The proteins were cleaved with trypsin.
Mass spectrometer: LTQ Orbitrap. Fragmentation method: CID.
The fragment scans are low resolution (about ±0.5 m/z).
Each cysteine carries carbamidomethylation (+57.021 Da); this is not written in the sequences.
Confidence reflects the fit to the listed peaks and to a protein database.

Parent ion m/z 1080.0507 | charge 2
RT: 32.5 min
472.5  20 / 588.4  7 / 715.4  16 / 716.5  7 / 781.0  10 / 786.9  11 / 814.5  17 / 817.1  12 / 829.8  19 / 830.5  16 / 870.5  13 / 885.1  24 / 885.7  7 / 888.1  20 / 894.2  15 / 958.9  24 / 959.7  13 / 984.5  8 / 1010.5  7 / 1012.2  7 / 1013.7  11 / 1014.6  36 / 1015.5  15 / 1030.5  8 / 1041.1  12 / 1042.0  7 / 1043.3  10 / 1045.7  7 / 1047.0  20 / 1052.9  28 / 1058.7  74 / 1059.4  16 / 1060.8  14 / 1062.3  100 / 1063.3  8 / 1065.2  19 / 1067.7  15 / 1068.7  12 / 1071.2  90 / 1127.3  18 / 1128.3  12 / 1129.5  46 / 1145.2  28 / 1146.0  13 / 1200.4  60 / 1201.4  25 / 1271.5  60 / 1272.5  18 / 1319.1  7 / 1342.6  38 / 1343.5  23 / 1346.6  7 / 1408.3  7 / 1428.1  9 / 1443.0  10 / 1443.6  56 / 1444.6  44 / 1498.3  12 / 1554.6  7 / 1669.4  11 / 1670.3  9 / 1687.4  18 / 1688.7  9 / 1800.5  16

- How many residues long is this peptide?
  Residues: 20.

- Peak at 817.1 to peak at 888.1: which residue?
  That is a gap of 71.0, so it matches alanine (A) (residue mass 71.0).

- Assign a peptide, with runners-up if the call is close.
  ELEESKTAAADEAVQDLALR
Assignment confidence: secure

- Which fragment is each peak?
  [(715.4, "y6"), (814.5, "y7"), (1014.6, "y9"), (1129.5, "y10"), (1200.4, "y11"), (1271.5, "y12"), (1342.6, "y13"), (1443.6, "y14"), (829.8, "y16^2"), (894.2, "y17^2"), (958.9, "y18^2"), (817.1, "b7"), (888.1, "b8"), (1030.5, "b10"), (1145.2, "b11"), (1687.4, "b16"), (1800.5, "b17"), (870.5, "b8-H2O"), (1012.2, "b10-H2O"), (1127.3, "b11-H2O"), (786.9, "b15^2 or y15^2"), (1071.2, "precursor-H2O^2"), (716.5, "y6 iso1"), (1128.3, "b11-H2O iso1"), (1201.4, "y11 iso1"), (1272.5, "y12 iso1"), (1343.5, "y13 iso1")]

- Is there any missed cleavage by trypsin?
  Cleavage was missed after K6, for a total of 1.

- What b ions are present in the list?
  b7, b8, b10, b11, b16 and b17.